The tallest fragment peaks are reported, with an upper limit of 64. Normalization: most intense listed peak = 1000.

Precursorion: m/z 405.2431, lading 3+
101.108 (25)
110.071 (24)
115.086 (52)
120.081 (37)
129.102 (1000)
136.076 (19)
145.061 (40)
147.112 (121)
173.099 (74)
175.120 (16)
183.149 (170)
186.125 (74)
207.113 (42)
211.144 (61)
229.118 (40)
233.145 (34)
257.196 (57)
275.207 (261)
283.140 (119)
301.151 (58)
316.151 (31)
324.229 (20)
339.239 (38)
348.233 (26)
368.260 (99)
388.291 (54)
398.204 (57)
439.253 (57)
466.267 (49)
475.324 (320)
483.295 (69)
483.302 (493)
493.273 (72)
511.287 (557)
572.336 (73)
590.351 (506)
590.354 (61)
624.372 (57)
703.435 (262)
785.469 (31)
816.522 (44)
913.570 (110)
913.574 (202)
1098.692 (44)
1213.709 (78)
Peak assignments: 147.112 y1+, 275.207 y2+, 388.291 y3+, 475.324 y4+, 590.351 y5+, 703.435 y6+, 816.522 y7+, 913.570 y8+, 1098.692 y10+, 301.151 b3+, 398.204 b4+, 511.287 b5+, 624.372 b6+, 129.102 y1-H2O+, 257.196 y2-H2O+, 572.336 y5-H2O+, 283.140 b3-H2O+, 493.273 b5-H2O+, 145.061 a2+, 483.295 a5+, 1213.709 prec+, 183.149 PI-CO internal, 186.125 GK internal, 211.144 PI internal, 229.118 LD internal, 316.151 LDS internal, 324.229 PIL internal, 339.239 KPI internal, 439.253 PILD internal, 101.108 K immonium
Possible peptides: {"N(deam)GKPILDSIKK": 0.99}
Modified residues: deamidation on N1 | Molecular formula: C54H96N14O17 | Calculated monoisotopic mass: 1212.7078 Da | Mass error: -0.3 ppm | Share of listed intensity explained: 78% | Cleavages seen: 9 of 10 | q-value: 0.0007 | Order not shown by the fragments: G2-K3

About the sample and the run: For digestion, trypsin was used.